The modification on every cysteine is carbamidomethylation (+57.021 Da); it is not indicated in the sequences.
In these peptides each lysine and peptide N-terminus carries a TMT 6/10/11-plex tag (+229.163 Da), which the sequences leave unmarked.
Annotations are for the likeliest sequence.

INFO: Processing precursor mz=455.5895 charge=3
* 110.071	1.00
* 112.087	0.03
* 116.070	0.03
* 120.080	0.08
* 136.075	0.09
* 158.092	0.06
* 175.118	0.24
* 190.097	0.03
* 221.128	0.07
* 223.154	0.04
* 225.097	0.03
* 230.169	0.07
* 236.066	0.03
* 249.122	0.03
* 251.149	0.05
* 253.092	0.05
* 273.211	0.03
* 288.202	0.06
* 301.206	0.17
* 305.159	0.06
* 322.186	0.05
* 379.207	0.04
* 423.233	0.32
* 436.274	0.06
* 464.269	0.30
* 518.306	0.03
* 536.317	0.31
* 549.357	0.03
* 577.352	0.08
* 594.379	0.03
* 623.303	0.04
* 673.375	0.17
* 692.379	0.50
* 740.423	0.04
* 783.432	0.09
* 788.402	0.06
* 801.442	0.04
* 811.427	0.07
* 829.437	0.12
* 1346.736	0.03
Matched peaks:
ion	m/z
y1	175.12
y2	322.19
y3	423.23
y4	536.32
y5	673.38
y6	788.40
b1	301.21
b2	464.27
b3	577.35
b4	692.38
b5	829.44
y1-NH3	158.09
y2-NH3	305.16
y4-H2O	518.31
b5-H2O	811.43
a1	273.21
a2	436.27
a3	549.36
a5	801.44
internal-TF-CO	221.13
internal-HL-CO	223.15
internal-DH-CO	225.10
internal-TF	249.12
internal-HL	251.15
internal-DH	253.09
immonium H	110.07
immonium R-NH3	112.09
immonium F	120.08
immonium Y	136.08
whole tag	230.17
Putative IDs:
  AYIDHLTFR: 99%
PTMs: only the fixed ones; Calculated mass: 1363.7451 Da; Precursor error: +1.1 ppm; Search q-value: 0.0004; Protein match: Uncharacterized protein (NEMVEDRAFT_v1g245085, A7SGB2); Protein's organism: Nematostella vectensis; Precursor neutral mass: 1363.747 Da

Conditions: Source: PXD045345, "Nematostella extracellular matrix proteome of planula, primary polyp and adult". The sample is from Nematostella vectensis. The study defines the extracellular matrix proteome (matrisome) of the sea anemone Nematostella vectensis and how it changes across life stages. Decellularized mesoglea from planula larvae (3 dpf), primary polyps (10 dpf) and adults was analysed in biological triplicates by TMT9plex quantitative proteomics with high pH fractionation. Sample details: material: decellularized mesoglea (extracellular matrix). Cleavage enzyme: trypsin. MS used: Q Exactive.